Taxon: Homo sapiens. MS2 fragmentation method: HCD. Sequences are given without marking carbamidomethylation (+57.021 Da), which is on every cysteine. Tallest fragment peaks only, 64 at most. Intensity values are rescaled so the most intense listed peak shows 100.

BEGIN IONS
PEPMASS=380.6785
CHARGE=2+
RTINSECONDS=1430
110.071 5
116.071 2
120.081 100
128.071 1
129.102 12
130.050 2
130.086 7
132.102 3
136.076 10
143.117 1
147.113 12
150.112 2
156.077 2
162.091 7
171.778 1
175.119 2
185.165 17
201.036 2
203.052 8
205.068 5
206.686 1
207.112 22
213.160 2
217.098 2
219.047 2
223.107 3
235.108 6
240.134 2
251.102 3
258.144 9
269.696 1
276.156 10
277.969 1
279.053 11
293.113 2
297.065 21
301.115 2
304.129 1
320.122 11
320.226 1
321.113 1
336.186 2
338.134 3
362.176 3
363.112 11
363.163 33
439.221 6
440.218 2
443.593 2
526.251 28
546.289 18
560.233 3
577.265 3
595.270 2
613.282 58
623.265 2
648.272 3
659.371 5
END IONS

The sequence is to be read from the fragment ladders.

A neutral mass of 759.342 Da follows from the precursor at m/z 380.6785 with charge 2+.

Series: y; read from: C-terminus; start: water plus a proton (19.018):
y1 147.113: +128.095 = K
y2 276.156: +129.043 = E
y3 439.221: +163.065 = Y
y4 526.251: +87.030 = S
y5 613.282: +87.031 = S
Whole peptide (MH+) minus the last y ion: 147.07 = F

With a calculated mass of 759.344 Da, FSSYEK is the matched peptide.

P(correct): 99%
Assignments:
m/z 120.08: imm(F)
m/z 129.10: y1-18
m/z 130.09: y1-17
m/z 136.08: imm(Y)
m/z 147.11: y1
m/z 207.11: a2
m/z 217.10: b2-18
m/z 223.11: internal SY-28
m/z 235.11: b2
m/z 251.10: internal SY
m/z 258.14: y2-18
m/z 276.16: y2
m/z 293.11: internal YE
m/z 304.13: b3-18
m/z 320.12: internal SSY-18
m/z 338.13: internal SSY
m/z 439.22: y3
m/z 526.25: y4
m/z 595.27: y5-18
m/z 613.28: y5